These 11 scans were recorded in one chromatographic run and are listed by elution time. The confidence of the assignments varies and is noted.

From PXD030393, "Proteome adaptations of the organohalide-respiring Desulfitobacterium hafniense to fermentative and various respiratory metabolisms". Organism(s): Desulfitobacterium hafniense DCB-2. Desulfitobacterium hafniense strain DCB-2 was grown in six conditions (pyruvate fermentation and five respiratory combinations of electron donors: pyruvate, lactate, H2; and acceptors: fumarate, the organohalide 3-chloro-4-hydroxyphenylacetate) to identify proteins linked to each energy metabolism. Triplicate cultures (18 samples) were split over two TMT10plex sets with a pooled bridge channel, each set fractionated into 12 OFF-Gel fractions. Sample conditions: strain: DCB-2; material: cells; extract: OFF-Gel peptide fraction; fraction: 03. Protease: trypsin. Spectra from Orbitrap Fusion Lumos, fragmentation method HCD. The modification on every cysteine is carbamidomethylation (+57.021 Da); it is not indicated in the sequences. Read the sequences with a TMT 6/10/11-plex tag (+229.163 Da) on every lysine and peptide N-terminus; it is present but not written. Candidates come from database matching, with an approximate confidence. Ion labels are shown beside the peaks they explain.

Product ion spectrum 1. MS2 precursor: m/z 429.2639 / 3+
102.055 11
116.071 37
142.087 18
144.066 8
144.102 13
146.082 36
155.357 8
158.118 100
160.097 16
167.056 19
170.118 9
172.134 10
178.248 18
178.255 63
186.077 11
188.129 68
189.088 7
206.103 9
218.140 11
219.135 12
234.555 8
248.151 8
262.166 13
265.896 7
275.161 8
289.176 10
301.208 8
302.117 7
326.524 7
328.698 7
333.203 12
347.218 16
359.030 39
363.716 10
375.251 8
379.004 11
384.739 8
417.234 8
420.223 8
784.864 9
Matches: unidentified

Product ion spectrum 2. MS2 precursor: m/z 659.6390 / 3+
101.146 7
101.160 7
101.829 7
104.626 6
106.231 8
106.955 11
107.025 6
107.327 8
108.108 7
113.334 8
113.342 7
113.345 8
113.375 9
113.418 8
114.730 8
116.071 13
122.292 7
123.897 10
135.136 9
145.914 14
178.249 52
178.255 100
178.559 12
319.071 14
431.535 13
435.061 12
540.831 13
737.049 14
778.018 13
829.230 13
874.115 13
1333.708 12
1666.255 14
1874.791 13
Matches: not identified

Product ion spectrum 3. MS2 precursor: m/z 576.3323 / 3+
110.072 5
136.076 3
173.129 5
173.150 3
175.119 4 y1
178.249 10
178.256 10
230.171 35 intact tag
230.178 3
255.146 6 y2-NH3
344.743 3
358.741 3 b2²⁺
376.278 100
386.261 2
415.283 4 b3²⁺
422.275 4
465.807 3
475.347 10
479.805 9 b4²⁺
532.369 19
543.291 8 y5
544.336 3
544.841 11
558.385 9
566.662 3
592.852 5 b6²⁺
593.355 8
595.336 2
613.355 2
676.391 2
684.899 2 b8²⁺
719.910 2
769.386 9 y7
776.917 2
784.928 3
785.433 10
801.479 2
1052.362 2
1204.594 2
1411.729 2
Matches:
* EKIEPEPSSPR (85%)
PTMs: only the fixed ones
Matched intensity: 25%
Bonds covered: 6 of 10
Source protein: Stage 0 sporulation protein A homolog (Dhaf_3869, B8FS97)
Order not shown by the fragments: E1-K2, P5-E6, P7-S8, S9-P10

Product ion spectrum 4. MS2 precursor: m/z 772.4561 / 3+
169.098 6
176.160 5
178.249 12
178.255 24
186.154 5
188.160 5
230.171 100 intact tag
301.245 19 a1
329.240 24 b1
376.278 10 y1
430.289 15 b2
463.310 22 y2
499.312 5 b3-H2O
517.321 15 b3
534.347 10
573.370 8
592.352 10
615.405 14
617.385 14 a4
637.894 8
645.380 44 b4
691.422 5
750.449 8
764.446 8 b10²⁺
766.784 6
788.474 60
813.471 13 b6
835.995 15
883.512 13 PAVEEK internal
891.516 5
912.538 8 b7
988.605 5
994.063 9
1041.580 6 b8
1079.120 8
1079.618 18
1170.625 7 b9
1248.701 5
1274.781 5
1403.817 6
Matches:
* VTSQPAVEEKPVQSK at M+1 (90%)
PTMs: only the fixed ones
Matched intensity: 55%
Bonds covered: 11 of 14
Order not shown by the fragments: P5-A6, P11-Q13

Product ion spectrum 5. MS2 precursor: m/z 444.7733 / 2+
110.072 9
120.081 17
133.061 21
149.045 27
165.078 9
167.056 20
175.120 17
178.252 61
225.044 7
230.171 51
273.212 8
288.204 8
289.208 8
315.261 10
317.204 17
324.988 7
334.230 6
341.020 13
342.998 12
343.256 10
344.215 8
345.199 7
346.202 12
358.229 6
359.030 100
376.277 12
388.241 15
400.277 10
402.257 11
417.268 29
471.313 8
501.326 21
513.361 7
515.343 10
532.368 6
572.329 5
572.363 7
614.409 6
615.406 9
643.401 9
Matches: unassigned

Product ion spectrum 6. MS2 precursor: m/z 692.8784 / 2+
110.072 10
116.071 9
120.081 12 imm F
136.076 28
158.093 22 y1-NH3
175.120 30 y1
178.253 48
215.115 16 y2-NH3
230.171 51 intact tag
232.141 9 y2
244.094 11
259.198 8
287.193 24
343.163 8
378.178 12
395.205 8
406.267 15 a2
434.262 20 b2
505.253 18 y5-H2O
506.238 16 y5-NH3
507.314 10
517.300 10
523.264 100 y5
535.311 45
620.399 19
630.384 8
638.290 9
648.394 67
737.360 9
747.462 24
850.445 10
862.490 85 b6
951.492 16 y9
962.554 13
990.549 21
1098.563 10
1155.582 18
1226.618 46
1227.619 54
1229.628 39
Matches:
* FGLEVSFGSGR (40%)
* GFLEVSFGSGR (10%)

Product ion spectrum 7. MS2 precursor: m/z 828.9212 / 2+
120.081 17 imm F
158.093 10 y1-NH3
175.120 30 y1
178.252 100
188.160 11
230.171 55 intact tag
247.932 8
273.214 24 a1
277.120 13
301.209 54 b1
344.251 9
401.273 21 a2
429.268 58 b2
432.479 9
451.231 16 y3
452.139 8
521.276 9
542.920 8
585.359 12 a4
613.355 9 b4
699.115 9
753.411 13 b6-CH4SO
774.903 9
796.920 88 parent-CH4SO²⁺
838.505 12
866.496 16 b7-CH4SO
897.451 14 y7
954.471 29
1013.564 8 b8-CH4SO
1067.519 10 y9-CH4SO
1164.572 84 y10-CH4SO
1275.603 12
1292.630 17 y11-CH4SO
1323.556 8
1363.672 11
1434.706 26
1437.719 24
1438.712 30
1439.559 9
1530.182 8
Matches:
* AQPSM[Oxidation]GIFEFER (80%)

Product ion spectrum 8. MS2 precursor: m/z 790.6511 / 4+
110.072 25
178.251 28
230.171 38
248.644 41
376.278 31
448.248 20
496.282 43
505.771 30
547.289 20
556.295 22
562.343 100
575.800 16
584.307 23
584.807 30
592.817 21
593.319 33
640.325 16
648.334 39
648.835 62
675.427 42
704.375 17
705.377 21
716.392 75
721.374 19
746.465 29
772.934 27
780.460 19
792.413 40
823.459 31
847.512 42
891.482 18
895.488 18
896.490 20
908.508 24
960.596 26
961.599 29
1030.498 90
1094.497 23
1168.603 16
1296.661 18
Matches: no reliable match

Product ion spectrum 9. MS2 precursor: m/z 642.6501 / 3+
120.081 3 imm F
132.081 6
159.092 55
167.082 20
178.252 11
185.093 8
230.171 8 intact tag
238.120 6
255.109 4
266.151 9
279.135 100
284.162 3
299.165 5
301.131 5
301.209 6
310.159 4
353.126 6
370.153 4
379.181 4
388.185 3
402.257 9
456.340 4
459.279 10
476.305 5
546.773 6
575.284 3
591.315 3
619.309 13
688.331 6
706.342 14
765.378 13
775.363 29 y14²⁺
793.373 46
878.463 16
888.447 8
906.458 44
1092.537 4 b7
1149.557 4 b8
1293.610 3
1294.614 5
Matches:
* FELSEQEGVSAEESR (40%)

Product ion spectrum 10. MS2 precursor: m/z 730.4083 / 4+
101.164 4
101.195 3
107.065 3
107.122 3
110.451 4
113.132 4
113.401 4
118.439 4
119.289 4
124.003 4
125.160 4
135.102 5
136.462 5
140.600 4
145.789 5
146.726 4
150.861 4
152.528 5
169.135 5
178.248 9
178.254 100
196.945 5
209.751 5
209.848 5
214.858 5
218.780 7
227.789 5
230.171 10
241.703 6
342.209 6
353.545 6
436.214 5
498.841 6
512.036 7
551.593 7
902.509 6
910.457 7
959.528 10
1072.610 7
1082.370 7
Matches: unknown

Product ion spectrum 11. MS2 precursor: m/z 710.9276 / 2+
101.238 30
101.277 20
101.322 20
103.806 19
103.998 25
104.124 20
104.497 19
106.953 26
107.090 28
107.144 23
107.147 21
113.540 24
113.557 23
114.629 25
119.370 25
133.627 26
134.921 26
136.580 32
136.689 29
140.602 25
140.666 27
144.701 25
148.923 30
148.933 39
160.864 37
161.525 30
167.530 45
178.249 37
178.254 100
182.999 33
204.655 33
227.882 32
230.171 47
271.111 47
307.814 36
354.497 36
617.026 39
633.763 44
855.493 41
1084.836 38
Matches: none found